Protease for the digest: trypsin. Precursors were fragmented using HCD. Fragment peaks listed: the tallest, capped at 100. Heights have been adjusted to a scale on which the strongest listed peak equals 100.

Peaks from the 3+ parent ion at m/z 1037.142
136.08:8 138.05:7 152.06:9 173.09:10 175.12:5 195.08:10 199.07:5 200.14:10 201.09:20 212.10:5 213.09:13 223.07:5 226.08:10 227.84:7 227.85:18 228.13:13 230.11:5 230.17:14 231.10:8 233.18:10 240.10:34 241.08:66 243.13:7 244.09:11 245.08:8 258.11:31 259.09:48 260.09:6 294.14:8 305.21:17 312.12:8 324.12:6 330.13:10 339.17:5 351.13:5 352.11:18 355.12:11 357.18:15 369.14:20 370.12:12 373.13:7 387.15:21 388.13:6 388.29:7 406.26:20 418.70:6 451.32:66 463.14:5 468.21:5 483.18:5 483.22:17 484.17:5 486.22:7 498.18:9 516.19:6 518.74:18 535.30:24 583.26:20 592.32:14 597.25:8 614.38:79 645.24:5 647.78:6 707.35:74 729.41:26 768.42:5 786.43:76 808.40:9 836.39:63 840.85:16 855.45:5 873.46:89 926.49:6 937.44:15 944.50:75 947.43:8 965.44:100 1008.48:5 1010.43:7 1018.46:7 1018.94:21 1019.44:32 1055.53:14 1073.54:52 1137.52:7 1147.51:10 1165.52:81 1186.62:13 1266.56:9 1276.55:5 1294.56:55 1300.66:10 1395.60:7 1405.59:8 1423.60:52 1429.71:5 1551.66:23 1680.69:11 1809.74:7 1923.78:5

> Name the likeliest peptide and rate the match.
[+304.2071]-TEGDEEAEEEQEENLEASGDYK[+304.2071] (firm)

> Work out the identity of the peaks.
136.08 (Y immonium), 173.09 (int(EA-CO)), 200.14 (int(NL-CO)), 201.09 (int(EA)), 226.08 (int(EN-H2O)), 228.13 (int(NL)), 230.11 (int(EQ-CO)), 231.10 (int(EE-CO)), 240.10 (int(EQ-H2O)), 241.08 (int(EE-H2O)), 243.13 (int(LE)), 244.09 (int(EN)), 245.08 (int(DE)), 258.11 (int(EQ)), 259.09 (int(EE)), 260.09 (int(SGD)), 305.21 (intact tag), 312.12 (int(EEA-H2O)), 330.13 (int(EEA)), 339.17 (int(ENL-H2O)), 355.12 (int(EEN-H2O)), 357.18 (int(ENL)), 369.14 (int(EEQ-H2O)), 370.12 (int(EEE-H2O)), 373.13 (int(EEN)), 387.15 (int(EEQ)), 388.13 (int(EEE)), 406.26 (b1), 451.32 (y1), 486.22 (int(EENL)), 516.19 (int(EEEQ)), 535.30 (b2), 592.32 (b3), 614.38 (y2), 707.35 (b4), 729.41 (y3), 768.42 (y4-H2O), 786.43 (y4), 808.40 (a5), 836.39 (b5), 855.45 (y5-H2O), 873.46 (y5), 926.49 (y6-H2O), 937.44 (a6), 944.50 (y6), 947.43 (b6-H2O), 965.44 (b6), 1018.46 (b7-H2O), 1055.53 (y7-H2O), 1073.54 (y7), 1137.52 (y17++), 1147.51 (b8-H2O), 1165.52 (b8), 1186.62 (y8), 1266.56 (a9), 1276.55 (b9-H2O), 1294.56 (b9), 1300.66 (y9), 1395.60 (a10), 1405.59 (b10-H2O), 1423.60 (b10), 1429.71 (y10), 1551.66 (b11), 1680.69 (b12), 1809.74 (b13), 1923.78 (b14)

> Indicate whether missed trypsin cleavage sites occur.
Missed cleavages: none.